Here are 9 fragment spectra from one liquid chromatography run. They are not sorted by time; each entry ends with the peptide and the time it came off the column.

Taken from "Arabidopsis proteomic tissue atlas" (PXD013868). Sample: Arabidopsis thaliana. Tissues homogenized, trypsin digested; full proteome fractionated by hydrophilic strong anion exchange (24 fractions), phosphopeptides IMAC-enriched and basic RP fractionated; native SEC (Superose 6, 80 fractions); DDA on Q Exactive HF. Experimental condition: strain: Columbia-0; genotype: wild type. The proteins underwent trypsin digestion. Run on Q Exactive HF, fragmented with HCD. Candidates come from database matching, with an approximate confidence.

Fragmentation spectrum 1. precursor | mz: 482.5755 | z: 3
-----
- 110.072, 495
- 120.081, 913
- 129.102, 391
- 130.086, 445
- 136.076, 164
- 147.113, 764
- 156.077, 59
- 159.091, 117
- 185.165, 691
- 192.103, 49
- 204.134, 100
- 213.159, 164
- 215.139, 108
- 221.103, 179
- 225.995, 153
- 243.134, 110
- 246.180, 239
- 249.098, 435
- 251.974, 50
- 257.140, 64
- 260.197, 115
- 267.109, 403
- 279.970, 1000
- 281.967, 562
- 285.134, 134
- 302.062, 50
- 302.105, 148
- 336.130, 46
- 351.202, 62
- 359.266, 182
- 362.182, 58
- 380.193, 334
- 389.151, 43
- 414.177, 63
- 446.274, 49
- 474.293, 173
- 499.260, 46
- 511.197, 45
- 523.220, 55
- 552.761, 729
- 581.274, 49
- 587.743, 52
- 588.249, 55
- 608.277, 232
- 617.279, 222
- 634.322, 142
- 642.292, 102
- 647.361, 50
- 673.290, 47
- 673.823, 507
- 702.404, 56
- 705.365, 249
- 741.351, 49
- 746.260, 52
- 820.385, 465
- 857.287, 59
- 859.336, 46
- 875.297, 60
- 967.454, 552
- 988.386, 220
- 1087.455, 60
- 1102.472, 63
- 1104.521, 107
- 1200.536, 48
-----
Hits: {"VLEHFDAC(cam)DLVK": "99%"}
Peak labels:
147.113 → y1
246.180 → y2
359.266 → y3
474.293 → y4
634.322 → y5
705.365 → y6
820.385 → y7
967.454 → y8
1104.521 → y9
552.761 → y9++
617.279 → y10++
673.823 → y11++
213.159 → b2
741.351 → b6
1087.455 → b9
1200.536 → b10
129.102 → y1-H2O
130.086 → y1-NH3
608.277 → y10-H2O++
362.182 → b6-H2O++
185.165 → a2
215.139 → int(LE-CO)
243.134 → int(LE)
249.098 → int(EH-H2O)
257.140 → int(HF-CO)
267.109 → int(EH)
285.134 → int(HF)
380.193 → int(LEH)
389.151 → int(C(cam)DL)
414.177 → int(EHF)
110.072 → imm. H
120.081 → imm. F
RT: 69.8 min

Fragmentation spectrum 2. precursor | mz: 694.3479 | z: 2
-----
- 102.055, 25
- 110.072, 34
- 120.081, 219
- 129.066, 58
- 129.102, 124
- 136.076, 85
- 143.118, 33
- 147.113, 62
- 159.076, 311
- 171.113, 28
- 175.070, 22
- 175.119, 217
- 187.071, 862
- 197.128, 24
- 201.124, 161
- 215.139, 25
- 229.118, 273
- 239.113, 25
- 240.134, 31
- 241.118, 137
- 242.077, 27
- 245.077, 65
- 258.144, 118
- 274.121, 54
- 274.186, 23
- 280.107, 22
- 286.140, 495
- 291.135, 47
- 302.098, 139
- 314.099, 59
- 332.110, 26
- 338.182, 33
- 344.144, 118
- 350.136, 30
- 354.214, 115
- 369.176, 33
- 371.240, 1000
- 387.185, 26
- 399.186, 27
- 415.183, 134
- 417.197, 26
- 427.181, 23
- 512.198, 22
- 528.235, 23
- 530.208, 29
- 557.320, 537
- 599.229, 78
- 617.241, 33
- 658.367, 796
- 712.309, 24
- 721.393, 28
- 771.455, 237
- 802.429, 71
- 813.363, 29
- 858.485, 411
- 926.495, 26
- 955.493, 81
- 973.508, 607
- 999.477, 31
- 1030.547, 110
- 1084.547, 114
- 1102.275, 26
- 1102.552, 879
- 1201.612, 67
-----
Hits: {"DAVEDSITWPVR": "99%"}
Peak labels:
175.119 → y1
274.186 → y2
371.240 → y3
557.320 → y4
658.367 → y5
771.455 → y6
858.485 → y7
973.508 → y8
1102.552 → y9
1201.612 → y10
187.071 → b2
286.140 → b3
415.183 → b4
530.208 → b5
617.241 → b6
354.214 → y3-NH3
955.493 → y8-H2O
1084.547 → y9-H2O
512.198 → b5-H2O
599.229 → b6-H2O
712.309 → b7-H2O
813.363 → b8-H2O
159.076 → a2
258.144 → a3
387.185 → a4
143.118 → int(AV-CO)
171.113 → int(AV)
197.128 → int(PV)
201.124 → int(SI)
215.139 → int(IT)
229.118 → int(VE)
245.077 → int(ED)
314.099 → int(EDS-H2O)
332.110 → int(EDS)
344.144 → int(VED)
417.197 → int(DSIT)
102.055 → imm. E
RT: 82.5 min

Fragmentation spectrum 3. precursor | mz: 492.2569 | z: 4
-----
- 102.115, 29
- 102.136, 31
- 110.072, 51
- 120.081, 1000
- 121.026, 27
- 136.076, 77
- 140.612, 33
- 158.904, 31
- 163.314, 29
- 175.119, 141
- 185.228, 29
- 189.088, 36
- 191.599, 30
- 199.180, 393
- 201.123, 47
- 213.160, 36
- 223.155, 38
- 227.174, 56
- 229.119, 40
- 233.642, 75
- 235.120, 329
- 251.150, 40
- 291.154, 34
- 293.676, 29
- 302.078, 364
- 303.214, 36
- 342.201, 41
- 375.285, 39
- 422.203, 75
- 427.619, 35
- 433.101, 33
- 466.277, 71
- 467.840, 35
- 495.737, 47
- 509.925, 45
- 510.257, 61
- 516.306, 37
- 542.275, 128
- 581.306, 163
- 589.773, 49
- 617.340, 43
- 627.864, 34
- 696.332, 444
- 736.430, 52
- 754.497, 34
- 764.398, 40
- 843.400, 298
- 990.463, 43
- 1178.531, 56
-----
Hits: {"IIDPHLVSTFFDDYKR": "99%"}
Peak labels:
175.119 → y1
303.214 → y2
466.277 → y3
233.642 → y3++
581.306 → y4
291.154 → y4++
696.332 → y5
843.400 → y6
422.203 → y6++
990.463 → y7
495.737 → y7++
1178.531 → y9
589.773 → y9++
509.925 → y12+++
542.275 → y13+++
227.174 → b2
342.201 → b3
199.180 → a2
189.088 → int(ST)
201.123 → int(ID-CO)
213.160 → int(LV)
223.155 → int(HL-CO)
229.119 → int(ID)
235.120 → int(PH)
251.150 → int(HL)
110.072 → imm. H
120.081 → imm. F
136.076 → imm. Y
510.257 → y12+++ isotope
RT: 93.2 min

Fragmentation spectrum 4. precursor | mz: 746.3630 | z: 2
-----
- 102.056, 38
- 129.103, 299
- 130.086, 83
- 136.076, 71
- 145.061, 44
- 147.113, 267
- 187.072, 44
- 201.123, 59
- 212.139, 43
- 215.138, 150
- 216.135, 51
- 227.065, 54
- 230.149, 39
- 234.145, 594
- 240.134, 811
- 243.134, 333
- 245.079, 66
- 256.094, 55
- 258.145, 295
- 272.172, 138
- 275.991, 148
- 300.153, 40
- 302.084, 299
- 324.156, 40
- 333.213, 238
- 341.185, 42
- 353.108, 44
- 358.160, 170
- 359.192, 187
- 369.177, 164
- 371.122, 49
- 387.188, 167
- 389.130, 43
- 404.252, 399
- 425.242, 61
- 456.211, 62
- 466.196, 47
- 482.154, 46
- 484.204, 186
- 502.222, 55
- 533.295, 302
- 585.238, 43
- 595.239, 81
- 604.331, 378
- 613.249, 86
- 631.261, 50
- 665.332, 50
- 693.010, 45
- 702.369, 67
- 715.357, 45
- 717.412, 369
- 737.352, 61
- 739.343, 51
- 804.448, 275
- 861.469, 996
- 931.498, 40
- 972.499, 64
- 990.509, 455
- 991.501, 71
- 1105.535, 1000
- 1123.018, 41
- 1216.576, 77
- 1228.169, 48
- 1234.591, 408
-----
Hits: {"GSLEDEGSLAEAVSK": "99%"}
Peak labels:
147.113 → y1
234.145 → y2
333.213 → y3
404.252 → y4
533.295 → y5
604.331 → y6
717.412 → y7
804.448 → y8
861.469 → y9
990.509 → y10
1105.535 → y11
1234.591 → y12
145.061 → b2
258.145 → b3
387.188 → b4
502.222 → b5
631.261 → b6
129.103 → y1-H2O
130.086 → y1-NH3
216.135 → y2-H2O
972.499 → y10-H2O
1216.576 → y12-H2O
665.332 → y13-H2O++
240.134 → b3-H2O
369.177 → b4-H2O
484.204 → b5-H2O
613.249 → b6-H2O
230.149 → a3
359.192 → a4
737.352 → prec-H2O++
187.072 → int(EG)
201.123 → int(SL)
215.138 → int(LE-CO)
227.065 → int(ED-H2O)
243.134 → int(LE)
245.079 → int(ED)
300.153 → int(EAV)
358.160 → int(LED)
389.130 → int(DEGS)
102.056 → imm. E
RT: 64.0 min

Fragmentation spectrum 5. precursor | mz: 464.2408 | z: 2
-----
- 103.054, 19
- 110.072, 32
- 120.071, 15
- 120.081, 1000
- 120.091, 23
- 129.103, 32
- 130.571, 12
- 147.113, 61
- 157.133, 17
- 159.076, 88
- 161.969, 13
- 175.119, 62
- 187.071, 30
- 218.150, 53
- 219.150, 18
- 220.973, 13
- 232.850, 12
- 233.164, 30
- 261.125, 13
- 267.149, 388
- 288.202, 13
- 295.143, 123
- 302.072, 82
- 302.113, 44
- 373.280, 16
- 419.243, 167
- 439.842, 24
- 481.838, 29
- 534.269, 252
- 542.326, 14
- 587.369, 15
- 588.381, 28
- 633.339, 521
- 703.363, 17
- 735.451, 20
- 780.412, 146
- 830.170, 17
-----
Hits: {"FFVDMLR": "99%"}
Peak labels:
175.119 → y1
288.202 → y2
419.243 → y3
534.269 → y4
633.339 → y5
780.412 → y6
295.143 → b2
267.149 → a2
120.081 → imm. F
RT: 89.7 min

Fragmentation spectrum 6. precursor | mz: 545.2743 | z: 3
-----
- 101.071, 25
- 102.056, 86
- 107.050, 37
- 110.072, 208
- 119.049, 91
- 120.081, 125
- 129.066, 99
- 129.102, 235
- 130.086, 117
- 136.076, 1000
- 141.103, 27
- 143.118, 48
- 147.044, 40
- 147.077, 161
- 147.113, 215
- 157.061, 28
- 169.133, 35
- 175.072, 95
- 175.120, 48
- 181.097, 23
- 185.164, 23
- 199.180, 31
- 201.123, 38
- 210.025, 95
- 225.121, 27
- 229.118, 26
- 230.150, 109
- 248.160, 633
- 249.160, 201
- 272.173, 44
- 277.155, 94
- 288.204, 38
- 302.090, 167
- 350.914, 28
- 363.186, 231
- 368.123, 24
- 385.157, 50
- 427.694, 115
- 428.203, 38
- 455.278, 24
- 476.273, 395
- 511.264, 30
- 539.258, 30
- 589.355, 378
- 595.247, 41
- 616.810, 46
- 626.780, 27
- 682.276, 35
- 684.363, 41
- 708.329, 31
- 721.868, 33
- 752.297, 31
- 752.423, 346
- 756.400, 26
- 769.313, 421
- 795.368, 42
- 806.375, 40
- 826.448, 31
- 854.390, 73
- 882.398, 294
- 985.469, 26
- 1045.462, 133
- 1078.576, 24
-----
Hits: {"SSLNHDDIYILDTK": "99%"}
Peak labels:
147.113 → y1
248.160 → y2
363.186 → y3
476.273 → y4
589.355 → y5
752.423 → y6
616.810 → y10++
175.072 → b2
539.258 → b5
769.313 → b7
385.157 → b7++
882.398 → b8
1045.462 → b9
129.102 → y1-H2O
130.086 → y1-NH3
230.150 → y2-H2O
721.868 → y12-NH3++
157.061 → b2-H2O
147.077 → a2
511.264 → a5
201.123 → int(SL)
229.118 → int(DI)
249.160 → int(IY-CO)
277.155 → int(IY)
368.123 → int(HDD)
110.072 → imm. H
136.076 → imm. Y
RT: 68.8 min

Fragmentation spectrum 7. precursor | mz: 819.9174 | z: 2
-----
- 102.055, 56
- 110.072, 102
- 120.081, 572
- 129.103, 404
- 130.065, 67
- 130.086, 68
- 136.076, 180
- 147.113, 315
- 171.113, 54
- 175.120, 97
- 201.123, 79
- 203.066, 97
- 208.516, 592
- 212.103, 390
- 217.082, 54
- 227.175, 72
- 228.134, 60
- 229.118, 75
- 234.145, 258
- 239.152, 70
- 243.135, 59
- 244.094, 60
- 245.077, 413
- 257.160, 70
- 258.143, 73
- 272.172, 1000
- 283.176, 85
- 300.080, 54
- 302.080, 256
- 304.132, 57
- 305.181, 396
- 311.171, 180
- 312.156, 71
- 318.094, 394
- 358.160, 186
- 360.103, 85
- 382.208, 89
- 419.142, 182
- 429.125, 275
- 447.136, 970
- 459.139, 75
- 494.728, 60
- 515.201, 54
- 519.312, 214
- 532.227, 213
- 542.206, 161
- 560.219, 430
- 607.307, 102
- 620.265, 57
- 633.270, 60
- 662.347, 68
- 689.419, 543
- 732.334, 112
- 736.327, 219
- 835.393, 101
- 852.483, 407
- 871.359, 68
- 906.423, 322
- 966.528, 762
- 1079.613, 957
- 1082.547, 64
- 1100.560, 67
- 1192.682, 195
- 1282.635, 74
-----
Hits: {"SDDEILNYGLTIASK": "99%"}
Peak labels:
147.113 → y1
234.145 → y2
305.181 → y3
519.312 → y5
689.419 → y7
852.483 → y8
966.528 → y9
1079.613 → y10
1192.682 → y11
203.066 → b2
318.094 → b3
447.136 → b4
560.219 → b5
129.103 → y1-H2O
130.086 → y1-NH3
300.080 → b3-H2O
429.125 → b4-H2O
542.206 → b5-H2O
419.142 → a4
532.227 → a5
171.113 → int(GL)
217.082 → int(DE-CO)
227.175 → int(IL)
228.134 → int(LN)
243.135 → int(EI)
245.077 → int(DE)
358.160 → int(DEI)
360.103 → int(DDE)
102.055 → imm. E
136.076 → imm. Y
RT: 92.7 min

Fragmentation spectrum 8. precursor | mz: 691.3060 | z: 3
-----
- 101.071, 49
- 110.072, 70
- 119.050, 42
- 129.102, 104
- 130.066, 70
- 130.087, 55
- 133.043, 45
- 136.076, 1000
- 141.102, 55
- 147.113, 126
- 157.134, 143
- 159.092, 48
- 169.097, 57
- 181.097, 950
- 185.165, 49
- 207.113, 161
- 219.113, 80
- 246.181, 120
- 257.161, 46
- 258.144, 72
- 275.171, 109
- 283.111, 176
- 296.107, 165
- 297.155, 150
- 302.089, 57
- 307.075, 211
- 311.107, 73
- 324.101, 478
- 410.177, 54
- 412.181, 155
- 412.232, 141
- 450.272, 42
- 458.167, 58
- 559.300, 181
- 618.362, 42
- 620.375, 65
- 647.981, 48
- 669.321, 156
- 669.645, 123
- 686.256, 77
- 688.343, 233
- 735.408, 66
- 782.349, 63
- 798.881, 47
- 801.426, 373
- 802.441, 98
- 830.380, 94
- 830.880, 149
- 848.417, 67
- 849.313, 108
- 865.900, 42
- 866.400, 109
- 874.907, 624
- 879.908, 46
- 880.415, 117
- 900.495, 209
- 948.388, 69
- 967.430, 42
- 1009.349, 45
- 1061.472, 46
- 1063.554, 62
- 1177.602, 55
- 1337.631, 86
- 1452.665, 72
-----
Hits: {"YC(cam)PAQDC(cam)NYVIEFHQK": "99%"}
Peak labels:
147.113 → y1
275.171 → y2
412.232 → y3
559.300 → y4
688.343 → y5
801.426 → y6
900.495 → y7
1063.554 → y8
1177.602 → y9
1337.631 → y10
669.321 → y10++
1452.665 → y11
874.907 → y14++
324.101 → b2
1009.349 → b8
129.102 → y1-H2O
130.087 → y1-NH3
257.161 → y2-H2O
258.144 → y2-NH3
782.349 → y12-NH3++
865.900 → y14-H2O++
866.400 → y14-NH3++
296.107 → a2
141.102 → int(PA-CO)
169.097 → int(PA)
297.155 → int(PAQ)
412.181 → int(PAQD)
686.256 → int(PAQDC(cam)N)
101.071 → imm. Q
110.072 → imm. H
133.043 → imm. C(cam)
136.076 → imm. Y
RT: 63.8 min

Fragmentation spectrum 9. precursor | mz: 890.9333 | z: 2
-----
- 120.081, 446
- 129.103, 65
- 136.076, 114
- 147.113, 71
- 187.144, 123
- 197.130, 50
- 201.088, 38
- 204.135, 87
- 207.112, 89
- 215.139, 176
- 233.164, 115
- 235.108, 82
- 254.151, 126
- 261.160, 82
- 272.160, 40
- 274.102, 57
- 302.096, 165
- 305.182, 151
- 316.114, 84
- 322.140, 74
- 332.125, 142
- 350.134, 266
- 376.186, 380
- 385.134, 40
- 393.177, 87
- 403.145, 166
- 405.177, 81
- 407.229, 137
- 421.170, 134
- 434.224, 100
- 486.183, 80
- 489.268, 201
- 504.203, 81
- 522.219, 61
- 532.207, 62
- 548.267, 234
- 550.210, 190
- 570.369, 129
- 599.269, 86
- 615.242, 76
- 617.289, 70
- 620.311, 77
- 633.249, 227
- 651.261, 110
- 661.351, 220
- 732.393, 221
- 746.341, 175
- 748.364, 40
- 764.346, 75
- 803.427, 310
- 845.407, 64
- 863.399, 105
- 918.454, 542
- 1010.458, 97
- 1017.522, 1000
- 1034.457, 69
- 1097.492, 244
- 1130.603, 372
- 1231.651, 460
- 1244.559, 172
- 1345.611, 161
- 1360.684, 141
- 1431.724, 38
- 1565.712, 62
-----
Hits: {"FSDAETIVDAALNETGK": "99%"}
Peak labels:
147.113 → y1
204.135 → y2
305.182 → y3
434.224 → y4
548.267 → y5
661.351 → y6
732.393 → y7
803.427 → y8
918.454 → y9
1017.522 → y10
1130.603 → y11
1231.651 → y12
1360.684 → y13
1431.724 → y14
235.108 → b2
350.134 → b3
421.170 → b4
550.210 → b5
651.261 → b6
764.346 → b7
129.103 → y1-H2O
332.125 → b3-H2O
532.207 → b5-H2O
633.249 → b6-H2O
746.341 → b7-H2O
845.407 → b8-H2O
207.112 → a2
322.140 → a3
393.177 → a4
522.219 → a5
187.144 → int(TI-CO)
197.130 → int(TI-H2O)
201.088 → int(AE)
215.139 → int(TI)
274.102 → int(SDA)
316.114 → int(DAE)
403.145 → int(SDAE)
120.081 → imm. F
RT: 98.7 min